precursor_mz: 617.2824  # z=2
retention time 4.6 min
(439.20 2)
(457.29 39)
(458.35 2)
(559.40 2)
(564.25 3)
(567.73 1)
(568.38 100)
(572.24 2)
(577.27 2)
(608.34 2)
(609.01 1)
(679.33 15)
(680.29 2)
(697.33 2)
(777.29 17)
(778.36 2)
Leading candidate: [+229.1629]-QHS[+79.9663]DPGGAR
Probability correct: 90%
PTMs: a TMT 6/10/11-plex tag on the N-terminus and phosphorylation on S3
Share of listed intensity explained: 95%
Cleavages seen: 2 of 8
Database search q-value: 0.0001
Protein match: Voltage-dependent calcium channel beta subunit-associated regulatory protein (Cbarp, Q66L44)
Residues the ladder does not order: Q1-S3, P5-R9
Annotation: 457.29 is y5 | 458.35 is y5 13C | 564.25 is b3-H3PO4 | 568.38 is precursor-H3PO4++ | 572.24 is y6 | 608.34 is precursor-H2O++ | 679.33 is b4-H3PO4 | 680.29 is b4-H3PO4 13C | 777.29 is b4 | 778.36 is y8-H3PO4

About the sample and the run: Material from Mus musculus was analysed. Recorded for this sample: material: striatum; treatment: L-DOPA; extract: phosphopeptide enrichment (Fe-NTA). The proteins underwent trypsin digestion. These are CID spectra acquired on Orbitrap Fusion. Low-resolution MS/MS; allow 0.5 m/z on fragment masses.